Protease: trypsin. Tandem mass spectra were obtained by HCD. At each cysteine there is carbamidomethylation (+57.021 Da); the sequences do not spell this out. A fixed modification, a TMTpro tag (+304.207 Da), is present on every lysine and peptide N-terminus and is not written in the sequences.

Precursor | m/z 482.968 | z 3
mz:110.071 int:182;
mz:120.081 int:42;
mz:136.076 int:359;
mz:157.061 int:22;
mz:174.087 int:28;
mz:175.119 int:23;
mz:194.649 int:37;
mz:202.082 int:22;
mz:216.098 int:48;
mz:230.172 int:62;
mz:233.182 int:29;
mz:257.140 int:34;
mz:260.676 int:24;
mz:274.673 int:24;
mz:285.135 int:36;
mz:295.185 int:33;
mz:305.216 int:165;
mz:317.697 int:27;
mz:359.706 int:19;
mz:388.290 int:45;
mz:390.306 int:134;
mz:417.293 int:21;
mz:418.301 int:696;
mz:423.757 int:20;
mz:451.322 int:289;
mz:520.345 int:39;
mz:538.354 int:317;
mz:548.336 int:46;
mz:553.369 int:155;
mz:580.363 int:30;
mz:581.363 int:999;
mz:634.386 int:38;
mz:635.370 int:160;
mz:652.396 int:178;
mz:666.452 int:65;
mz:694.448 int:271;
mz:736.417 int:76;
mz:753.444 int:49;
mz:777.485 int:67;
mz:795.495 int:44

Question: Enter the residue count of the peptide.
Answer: 7 residues.

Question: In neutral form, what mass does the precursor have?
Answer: Taking the proton mass 1.00728 off the m/z and then multiplying by 3 gives 1445.882 Da.

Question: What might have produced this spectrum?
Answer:
- LYLTNSK, probability 99%

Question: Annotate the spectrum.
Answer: {"581.363": "b2", "418.301": "b1", "136.076": "Imm-Y", "538.354": "y2", "451.322": "y1", "694.448": "b3", "652.396": "y3", "305.216": "intact tag", "635.370": "y3-NH3", "553.369": "a2", "390.306": "a1", "736.417": "y4-NH3", "777.485": "b4-H2O", "666.452": "a3", "753.444": "y4", "216.098": "internal TN", "795.495": "b4", "520.345": "y2-H2O", "634.386": "y3-H2O", "174.087": "internal NS-CO", "317.697": "y3-H2O 2+", "260.676": "y2-H2O 2+", "202.082": "internal NS"}